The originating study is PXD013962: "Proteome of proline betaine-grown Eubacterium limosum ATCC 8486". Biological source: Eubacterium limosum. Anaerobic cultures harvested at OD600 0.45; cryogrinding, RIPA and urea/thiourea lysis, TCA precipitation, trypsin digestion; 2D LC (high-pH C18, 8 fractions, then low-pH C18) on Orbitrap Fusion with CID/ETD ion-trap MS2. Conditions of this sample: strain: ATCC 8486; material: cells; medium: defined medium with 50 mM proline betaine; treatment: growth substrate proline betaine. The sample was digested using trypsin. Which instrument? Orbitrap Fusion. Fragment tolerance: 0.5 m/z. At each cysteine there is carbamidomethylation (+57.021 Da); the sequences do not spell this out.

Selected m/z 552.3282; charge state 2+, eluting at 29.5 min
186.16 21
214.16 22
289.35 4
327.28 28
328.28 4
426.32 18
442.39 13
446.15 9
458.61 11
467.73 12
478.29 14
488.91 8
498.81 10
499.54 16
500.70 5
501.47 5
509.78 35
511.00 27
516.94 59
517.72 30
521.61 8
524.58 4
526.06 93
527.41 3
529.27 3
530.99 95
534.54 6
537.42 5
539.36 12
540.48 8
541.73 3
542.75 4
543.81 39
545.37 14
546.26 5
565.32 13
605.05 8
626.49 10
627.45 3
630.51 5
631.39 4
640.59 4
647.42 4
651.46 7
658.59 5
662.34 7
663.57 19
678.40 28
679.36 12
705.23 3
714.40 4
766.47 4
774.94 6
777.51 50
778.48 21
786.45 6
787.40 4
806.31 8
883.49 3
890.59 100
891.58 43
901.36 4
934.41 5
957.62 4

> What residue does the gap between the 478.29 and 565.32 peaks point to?
Observed 87.03, residue mass 87.03, matched to serine (S).

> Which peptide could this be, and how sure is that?
NVIVISSIMK
Reliability: almost certain

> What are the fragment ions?
a2 at 186.16 | b2 at 214.16 | b3 at 327.28 | b4 at 426.32 | y8^2 at 446.15 | y4 at 478.29 | b5 at 539.36 | y5 at 565.32 | b6 at 626.49 | b6 M+1 at 627.45 | y6 at 678.40 | y6 M+1 at 679.36 | y7 at 777.51 | y7 M+1 at 778.48 | y8 at 890.59 | y8 M+1 at 891.58 | b9 at 957.62